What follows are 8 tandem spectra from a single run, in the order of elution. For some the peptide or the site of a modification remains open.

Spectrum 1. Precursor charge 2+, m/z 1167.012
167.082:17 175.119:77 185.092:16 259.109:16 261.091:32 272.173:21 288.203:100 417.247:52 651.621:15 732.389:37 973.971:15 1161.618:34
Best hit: EMFQEM[Oxidation]DEDGSATITVDELR with an M+1 precursor (fairly confident) or EM[Oxidation]FQEMDEDGSATITVDELR with an M+1 precursor (doubtful)
The peaks do not settle the modification site.
From protein: Calcium-dependent protein kinase (CHLRE_19g750597v5, A0A2K3CND8)
Protein's organism: Chlamydomonas reinhardtii
Residues the ladder does not order: E1-M2, F3-D9, G10-I14, T15-D17
Marked peaks for the leading candidate:
m/z 175.119: y1
m/z 261.091: b2
m/z 288.203: y2
m/z 417.247: y3
m/z 732.389: y6
m/z 1161.618: y11

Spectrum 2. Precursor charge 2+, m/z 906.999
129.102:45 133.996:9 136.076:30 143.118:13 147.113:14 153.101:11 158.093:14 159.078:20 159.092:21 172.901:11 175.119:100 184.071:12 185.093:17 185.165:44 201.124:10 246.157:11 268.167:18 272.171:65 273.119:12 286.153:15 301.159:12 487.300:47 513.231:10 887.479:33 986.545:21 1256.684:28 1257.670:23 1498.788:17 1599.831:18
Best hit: LVTGGGAGGGVVWVDLAGAR with an M+1 precursor (fairly confident)
From protein: AAA+ ATPase domain-containing protein (CHLRE_17g747247v5, A0A2K3CS49)
Protein's organism: Chlamydomonas reinhardtii
Residues the ladder does not order: L1-V2, G4-A7, G8-V11, W13-D15, L16-G18
Marked peaks:
m/z 158.093: y1-NH3
m/z 159.078: internal-TG
m/z 159.092: immonium W
m/z 175.119: y1
m/z 185.165: a2
m/z 201.124: internal-VT
m/z 246.157: y2
m/z 273.119: internal-TGGG
m/z 286.153: y3-NH3
m/z 487.300: y5
m/z 887.479: y8
m/z 986.545: y9
m/z 1256.684: y13
m/z 1498.788: y17
m/z 1599.831: y18

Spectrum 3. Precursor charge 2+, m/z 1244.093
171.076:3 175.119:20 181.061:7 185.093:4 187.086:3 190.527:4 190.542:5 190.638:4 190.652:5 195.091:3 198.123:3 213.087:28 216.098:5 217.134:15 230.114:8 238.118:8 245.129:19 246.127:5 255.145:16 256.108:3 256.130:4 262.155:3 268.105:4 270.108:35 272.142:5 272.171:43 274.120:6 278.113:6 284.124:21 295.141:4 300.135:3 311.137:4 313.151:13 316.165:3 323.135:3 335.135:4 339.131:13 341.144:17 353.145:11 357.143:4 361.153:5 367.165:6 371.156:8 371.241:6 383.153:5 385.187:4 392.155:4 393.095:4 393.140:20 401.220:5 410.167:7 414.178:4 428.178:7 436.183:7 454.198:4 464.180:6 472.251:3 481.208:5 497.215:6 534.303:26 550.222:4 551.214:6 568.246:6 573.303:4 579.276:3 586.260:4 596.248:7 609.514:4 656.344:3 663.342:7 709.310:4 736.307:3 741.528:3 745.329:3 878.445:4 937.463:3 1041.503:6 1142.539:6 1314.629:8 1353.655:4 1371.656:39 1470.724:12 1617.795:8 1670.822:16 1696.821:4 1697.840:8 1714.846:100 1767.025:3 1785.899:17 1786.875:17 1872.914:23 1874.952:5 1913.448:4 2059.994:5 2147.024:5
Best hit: GPDASWSAPFVGATTYNTEYVPR with an M+1 precursor (confident)
From protein: Uncharacterized protein (CHLRE_17g724400v5, A8J6L0)
Protein's organism: Chlamydomonas reinhardtii
Residues the ladder does not order: G1-D3, A13-T14, N17-T18
Marked peaks:
m/z 175.119: y1
m/z 185.093: internal-PD-CO
m/z 213.087: internal-PD
m/z 216.098: internal-NT
m/z 217.134: internal-PF-CO
m/z 230.114: internal-GAT
m/z 238.118: internal-SAP-H2O
m/z 245.129: internal-PF
m/z 255.145: y2-NH3
m/z 256.108: internal-SW-H2O
m/z 256.130: internal-SAP
m/z 270.108: b3
m/z 272.171: y2
m/z 274.120: internal-SW
m/z 278.113: internal-YN
m/z 284.124: internal-PDA
m/z 313.151: a4
m/z 316.165: internal-APF
m/z 323.135: b4-H2O
m/z 341.144: b4
m/z 361.153: internal-SWS
m/z 371.156: internal-PDAS
m/z 371.241: y3
m/z 401.220: internal-PFVG
m/z 410.167: b5-H2O
m/z 428.178: b5
m/z 534.303: y4
m/z 573.303: internal-PFVGAT
m/z 596.248: b6-H2O
m/z 663.342: y5
m/z 878.445: y7
m/z 1041.503: y8
m/z 1142.539: y9
m/z 1314.629: y11
m/z 1353.655: y12-H2O
m/z 1371.656: y12
m/z 1470.724: y13
m/z 1617.795: y14
m/z 1696.821: y15-H2O
m/z 1714.846: y15
m/z 1785.899: y16
m/z 1872.914: y17

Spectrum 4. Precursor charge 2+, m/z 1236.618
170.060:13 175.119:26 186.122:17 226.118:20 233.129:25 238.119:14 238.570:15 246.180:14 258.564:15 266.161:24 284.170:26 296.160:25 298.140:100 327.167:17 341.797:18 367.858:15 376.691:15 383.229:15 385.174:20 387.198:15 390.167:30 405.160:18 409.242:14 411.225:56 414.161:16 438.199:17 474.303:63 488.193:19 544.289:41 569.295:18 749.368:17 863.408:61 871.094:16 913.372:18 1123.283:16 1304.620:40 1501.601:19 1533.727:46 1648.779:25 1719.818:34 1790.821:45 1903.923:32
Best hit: ASPAEILAADGATPTKDNC[Carbamidomethyl]DSVIR (fairly confident)
Cleavage: one end was not made by the enzyme
Residues the ladder does not order: A1-A4, E5-I6, G11-T13, P14-D17, C19-D20, S21-I23
Marked peaks:
m/z 175.119: y1
m/z 238.119: b3-H2O
m/z 298.140: internal-PAE
m/z 327.167: b4
m/z 385.174: internal-SPAE
m/z 411.225: internal-PAEI
m/z 438.199: b5-H2O
m/z 474.303: y4
m/z 569.295: b6
m/z 749.368: y6
m/z 863.408: y7
m/z 1304.620: y11
m/z 1533.727: y14
m/z 1648.779: y15
m/z 1719.818: y16
m/z 1790.821: y17
m/z 1903.923: y18

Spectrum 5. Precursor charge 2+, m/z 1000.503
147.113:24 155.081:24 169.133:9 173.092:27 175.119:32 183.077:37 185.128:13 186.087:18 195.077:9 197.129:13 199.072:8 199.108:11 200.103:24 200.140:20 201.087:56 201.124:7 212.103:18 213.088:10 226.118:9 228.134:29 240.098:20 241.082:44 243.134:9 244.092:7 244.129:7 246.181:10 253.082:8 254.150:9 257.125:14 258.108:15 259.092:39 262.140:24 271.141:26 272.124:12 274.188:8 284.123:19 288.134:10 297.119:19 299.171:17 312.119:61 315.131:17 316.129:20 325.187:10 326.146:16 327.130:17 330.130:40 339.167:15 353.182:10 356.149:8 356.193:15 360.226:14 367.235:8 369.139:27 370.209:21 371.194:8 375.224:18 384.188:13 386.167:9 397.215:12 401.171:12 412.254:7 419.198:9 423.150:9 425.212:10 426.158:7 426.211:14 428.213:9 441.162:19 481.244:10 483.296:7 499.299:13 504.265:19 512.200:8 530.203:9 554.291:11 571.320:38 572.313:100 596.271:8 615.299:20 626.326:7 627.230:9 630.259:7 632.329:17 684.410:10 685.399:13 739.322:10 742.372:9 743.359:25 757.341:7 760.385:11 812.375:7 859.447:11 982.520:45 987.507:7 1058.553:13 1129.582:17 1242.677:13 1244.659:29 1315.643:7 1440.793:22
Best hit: EAEEANIIAAQVQQELDK with an M+1 precursor (confident)
From protein: Dynein-1-beta heavy chain, flagellar inner arm I1 complex (DHC10, Q9MBF8)
Protein's organism: Chlamydomonas reinhardtii
Residues the ladder does not order: E1-A2, E4-A5, N6-I7
Marked peaks:
m/z 147.113: y1
m/z 173.092: a2
m/z 183.077: b2-H2O
m/z 201.087: b2
m/z 244.129: y2-H2O
m/z 262.140: y2
m/z 271.141: internal-AAQ
m/z 297.119: internal-EAN-H2O
m/z 299.171: internal-ANI
m/z 312.119: b3-H2O
m/z 315.131: internal-EAN
m/z 330.130: b3
m/z 353.182: internal-QEL-H2O
m/z 356.193: internal-QVQ
m/z 370.209: internal-AAQV
m/z 371.194: internal-QEL
m/z 375.224: y3
m/z 386.167: internal-QQE
m/z 412.254: internal-ANII
m/z 428.213: internal-EANI
m/z 441.162: b4-H2O
m/z 504.265: y4
m/z 512.200: b5-H2O
m/z 530.203: b5
m/z 615.299: y5-NH3
m/z 627.230: b6-NH3
m/z 632.329: y5
m/z 739.322: b7-H2O
m/z 742.372: y6-H2O
m/z 743.359: y6-NH3
m/z 757.341: b7
m/z 760.385: y6
m/z 859.447: y7
m/z 987.507: y8
m/z 1058.553: y9
m/z 1129.582: y10
m/z 1242.677: y11

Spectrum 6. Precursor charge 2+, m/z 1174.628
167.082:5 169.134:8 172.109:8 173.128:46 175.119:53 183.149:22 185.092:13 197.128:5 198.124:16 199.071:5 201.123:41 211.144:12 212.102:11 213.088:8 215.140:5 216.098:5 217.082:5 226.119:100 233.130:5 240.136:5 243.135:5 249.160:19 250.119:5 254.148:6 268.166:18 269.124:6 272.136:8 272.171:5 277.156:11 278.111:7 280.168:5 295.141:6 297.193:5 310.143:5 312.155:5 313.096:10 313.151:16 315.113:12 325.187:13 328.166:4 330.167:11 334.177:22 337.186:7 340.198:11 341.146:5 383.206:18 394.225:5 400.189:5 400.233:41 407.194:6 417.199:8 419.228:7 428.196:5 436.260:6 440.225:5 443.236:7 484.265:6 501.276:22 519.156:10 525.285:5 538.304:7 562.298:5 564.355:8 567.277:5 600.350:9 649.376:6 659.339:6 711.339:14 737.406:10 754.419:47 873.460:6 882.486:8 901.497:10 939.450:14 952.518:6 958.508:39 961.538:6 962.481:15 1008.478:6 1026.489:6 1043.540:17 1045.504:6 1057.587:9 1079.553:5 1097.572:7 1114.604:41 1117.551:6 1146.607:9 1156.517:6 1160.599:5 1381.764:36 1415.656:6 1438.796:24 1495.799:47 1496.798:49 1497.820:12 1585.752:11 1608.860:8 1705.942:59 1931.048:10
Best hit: SLESPQPLGGPGLGVGFPGVTPQR with an M+1 precursor (confident)
From protein: EF-hand domain-containing protein (CHLRE_01g051050v5, A8HNF2)
Protein's organism: Chlamydomonas reinhardtii
Residues the ladder does not order: S1-L2, P5-Q6, P11-L13, P18-G19, P22-Q23
Marked peaks:
m/z 167.082: internal-SP-H2O
m/z 173.128: a2
m/z 175.119: y1
m/z 183.149: internal-PL-CO
m/z 185.092: internal-SP
m/z 198.124: internal-PQ-CO
m/z 199.071: internal-ES-H2O
m/z 201.123: b2
m/z 211.144: internal-PL
m/z 212.102: internal-GGP
m/z 215.140: internal-LE-CO
m/z 217.082: internal-ES
m/z 226.119: internal-PQ
m/z 243.135: internal-LE
m/z 254.148: internal-PGV
m/z 268.166: internal-PLG
m/z 269.124: internal-GGPG
m/z 295.141: internal-SPQ-H2O
m/z 312.155: b3-H2O
m/z 313.151: internal-SPQ
m/z 325.187: internal-PLGG
m/z 330.167: b3
m/z 383.206: y3-NH3
m/z 400.233: y3
m/z 417.199: b4
m/z 501.276: y4
m/z 600.350: y5
m/z 737.406: y7-NH3
m/z 754.419: y7
m/z 901.497: y8
m/z 958.508: y9
m/z 1057.587: y10
m/z 1097.572: y11-NH3
m/z 1114.604: y11
m/z 1381.764: y14
m/z 1438.796: y15
m/z 1495.799: y16
m/z 1496.798: y16 iso1
m/z 1608.860: y17
m/z 1705.942: y18
m/z 1931.048: y20

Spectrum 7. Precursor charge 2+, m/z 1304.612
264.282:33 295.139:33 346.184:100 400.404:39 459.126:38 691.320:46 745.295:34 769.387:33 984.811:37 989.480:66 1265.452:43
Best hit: GWTIDGLPNDSFSIDNAIMVDNGR with an M+1 precursor (doubtful) or GWTIDGLPN[Deamidated]DSFSIDNAIMVDNGR (doubtful)
A deamidated peptide is hard to tell from a heavier isotope of the unmodified one.
Marked peaks for the leading candidate:
m/z 346.184: y3
m/z 691.320: y6
m/z 989.480: y9

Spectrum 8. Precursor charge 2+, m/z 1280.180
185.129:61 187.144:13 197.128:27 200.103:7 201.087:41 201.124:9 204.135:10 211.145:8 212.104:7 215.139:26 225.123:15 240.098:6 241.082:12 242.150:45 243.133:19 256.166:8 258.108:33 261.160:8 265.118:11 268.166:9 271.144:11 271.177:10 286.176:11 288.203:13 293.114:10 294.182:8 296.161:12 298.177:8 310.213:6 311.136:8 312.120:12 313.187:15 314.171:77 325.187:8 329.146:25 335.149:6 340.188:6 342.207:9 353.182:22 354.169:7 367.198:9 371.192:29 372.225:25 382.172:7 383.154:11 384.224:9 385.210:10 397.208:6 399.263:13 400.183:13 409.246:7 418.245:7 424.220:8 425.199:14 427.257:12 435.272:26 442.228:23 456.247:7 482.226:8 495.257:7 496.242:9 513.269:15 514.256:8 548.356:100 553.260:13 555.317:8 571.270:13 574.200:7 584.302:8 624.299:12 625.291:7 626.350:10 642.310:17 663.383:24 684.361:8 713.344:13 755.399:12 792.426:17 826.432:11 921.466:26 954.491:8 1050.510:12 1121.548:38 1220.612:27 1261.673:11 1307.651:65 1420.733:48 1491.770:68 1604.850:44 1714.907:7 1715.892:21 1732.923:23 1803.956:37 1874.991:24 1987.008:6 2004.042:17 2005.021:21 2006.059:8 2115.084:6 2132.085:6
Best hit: IAELQEAAQLALSVAEEEDIFLR with an M+1 precursor (confident)
From protein: Trichohyalin-plectin-homology domain-containing protein (CHLRE_02g078550v5, A0A2K3E0E3)
Protein's organism: Chlamydomonas reinhardtii
Residues the ladder does not order: I1-A2, L22-R23
Marked peaks:
m/z 185.129: b2
m/z 200.103: internal-AQ
m/z 201.087: internal-AE
m/z 201.124: internal-LS
m/z 215.139: internal-EL-CO
m/z 225.123: internal-EL-H2O
m/z 240.098: internal-QE-H2O
m/z 242.150: internal-LQ
m/z 243.133: internal-EL
m/z 258.108: internal-QE
m/z 261.160: internal-IF
m/z 271.177: y2-NH3
m/z 286.176: a3
m/z 288.203: y2
m/z 296.161: b3-H2O
m/z 311.136: internal-QEA-H2O
m/z 313.187: internal-AQL
m/z 314.171: b3
m/z 329.146: internal-QEA
m/z 353.182: internal-ELQ-H2O
m/z 371.192: internal-ELQ
m/z 384.224: internal-AAQL
m/z 399.263: a4
m/z 400.183: internal-QEAA
m/z 409.246: b4-H2O
m/z 418.245: y3-NH3
m/z 427.257: b4
m/z 435.272: y3
m/z 442.228: internal-AELQ
m/z 548.356: y4
m/z 555.317: b5
m/z 663.383: y5
m/z 684.361: b6
m/z 755.399: b7
m/z 792.426: y6
m/z 826.432: b8
m/z 921.466: y7
m/z 954.491: b9
m/z 1050.510: y8
m/z 1121.548: y9
m/z 1220.612: y10
m/z 1307.651: y11
m/z 1420.733: y12
m/z 1491.770: y13
m/z 1604.850: y14
m/z 1714.907: y15-H2O
m/z 1715.892: y15-NH3
m/z 1732.923: y15
m/z 1803.956: y16
m/z 1874.991: y17
m/z 1987.008: y18-NH3
m/z 2004.042: y18
m/z 2132.085: y19

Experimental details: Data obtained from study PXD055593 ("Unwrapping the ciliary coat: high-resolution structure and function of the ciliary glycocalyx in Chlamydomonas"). The analysed material came from Chlamydomonas reinhardtii. The proteins underwent trypsin digestion. Acquisition details: instrument Q Exactive HF, fragmentation HCD.